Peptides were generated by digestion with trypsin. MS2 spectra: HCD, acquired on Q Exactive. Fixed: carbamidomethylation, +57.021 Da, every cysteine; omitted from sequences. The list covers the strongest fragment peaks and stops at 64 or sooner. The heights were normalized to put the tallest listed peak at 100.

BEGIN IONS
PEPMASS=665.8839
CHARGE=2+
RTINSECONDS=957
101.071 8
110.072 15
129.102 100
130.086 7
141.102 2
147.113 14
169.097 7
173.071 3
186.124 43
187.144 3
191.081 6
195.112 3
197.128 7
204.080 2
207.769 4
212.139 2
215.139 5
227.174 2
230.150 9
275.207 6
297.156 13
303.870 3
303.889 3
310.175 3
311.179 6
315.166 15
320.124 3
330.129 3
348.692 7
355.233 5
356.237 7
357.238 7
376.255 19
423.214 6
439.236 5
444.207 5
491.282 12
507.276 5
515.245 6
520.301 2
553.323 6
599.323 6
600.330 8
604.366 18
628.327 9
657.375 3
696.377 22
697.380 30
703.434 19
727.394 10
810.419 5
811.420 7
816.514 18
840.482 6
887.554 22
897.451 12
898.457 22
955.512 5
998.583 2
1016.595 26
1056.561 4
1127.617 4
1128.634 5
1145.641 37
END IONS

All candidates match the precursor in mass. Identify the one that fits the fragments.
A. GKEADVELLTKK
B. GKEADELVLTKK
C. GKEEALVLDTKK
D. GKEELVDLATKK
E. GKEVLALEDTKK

Best fit: C

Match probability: 99%
Ion assignments: y1-H2O (129.102); y1-NH3 (130.086); y1 (147.113); b2-NH3 (169.097); b2 (186.124); TK-H2O internal (212.139); TK internal (230.150); y2 (275.207); b3-H2O (297.156); b3 (315.166); EEA internal (330.129); y3 (376.255); b4 (444.207); y4 (491.282); b5 (515.245); a6 (600.330); y5 (604.366); b6 (628.327); y6 (703.434); b7 (727.394); y7 (816.514); b8 (840.482); y8 (887.554); b9 (955.512); y9-H2O (998.583); y9 (1016.595); b10 (1056.561); y10 (1145.641)